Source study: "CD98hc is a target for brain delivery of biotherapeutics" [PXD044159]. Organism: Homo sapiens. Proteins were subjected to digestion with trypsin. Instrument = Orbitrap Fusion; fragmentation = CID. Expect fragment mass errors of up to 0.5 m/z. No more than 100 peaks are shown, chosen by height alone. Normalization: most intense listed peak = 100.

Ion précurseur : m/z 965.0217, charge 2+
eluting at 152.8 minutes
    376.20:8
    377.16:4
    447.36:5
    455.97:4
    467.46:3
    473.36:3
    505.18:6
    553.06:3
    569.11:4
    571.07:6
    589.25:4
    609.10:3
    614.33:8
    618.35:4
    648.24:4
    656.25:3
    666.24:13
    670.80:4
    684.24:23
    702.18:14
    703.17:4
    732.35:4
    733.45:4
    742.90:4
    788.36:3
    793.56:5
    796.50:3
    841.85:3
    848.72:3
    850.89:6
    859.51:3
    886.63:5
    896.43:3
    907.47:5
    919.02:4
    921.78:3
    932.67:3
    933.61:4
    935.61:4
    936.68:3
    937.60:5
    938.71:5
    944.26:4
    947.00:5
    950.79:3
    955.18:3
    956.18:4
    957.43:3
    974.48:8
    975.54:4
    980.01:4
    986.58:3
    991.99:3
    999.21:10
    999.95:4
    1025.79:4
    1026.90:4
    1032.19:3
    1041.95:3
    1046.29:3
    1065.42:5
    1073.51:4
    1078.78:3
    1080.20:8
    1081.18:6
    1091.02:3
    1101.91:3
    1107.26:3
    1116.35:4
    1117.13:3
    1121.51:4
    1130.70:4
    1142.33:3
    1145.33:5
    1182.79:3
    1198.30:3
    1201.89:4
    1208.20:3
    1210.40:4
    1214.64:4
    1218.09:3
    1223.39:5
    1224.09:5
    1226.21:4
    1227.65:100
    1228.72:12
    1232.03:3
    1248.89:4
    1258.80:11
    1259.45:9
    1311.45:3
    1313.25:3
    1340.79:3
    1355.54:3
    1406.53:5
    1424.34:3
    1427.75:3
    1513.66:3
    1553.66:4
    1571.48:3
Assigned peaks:
- y1 +K[TMT6plex], 376.20
- y2 +E, 505.18
- y3 +I, 618.35
- y5 +QL, 859.51
- y6 +D, 974.48
- y7 +V, 1073.51
- y9 +PG, 1227.65
- y10 +I, 1340.79
- y11 +S, 1427.75
- b6, 589.25
- b7 +I, 702.18
- b15, 1553.66
- y6-17, 957.43
- b6-18, 571.07
- b7-18, 684.24
- b7 13C, 703.17
- y6 13C, 975.54
- y9 13C, 1228.72
Possible peptides:
- DIDTGSIPGVDQLIEK[TMT6plex] [high, 99%]
PTMs: a TMT 6/10/11-plex tag on K16
Elemental formula: C81[13C]4H142N19[15N]O30
Calculated mass: 1928.0305 Da
Precursor error: -0.9 ppm
Explained intensity: 38%
Backbone bonds with an ion: 9 of 15
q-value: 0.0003
Taxon: Homo sapiens
Neutral mass: 1928.029 Da
Stretches of unproven order: D1-G5, P8-G9, Q12-L13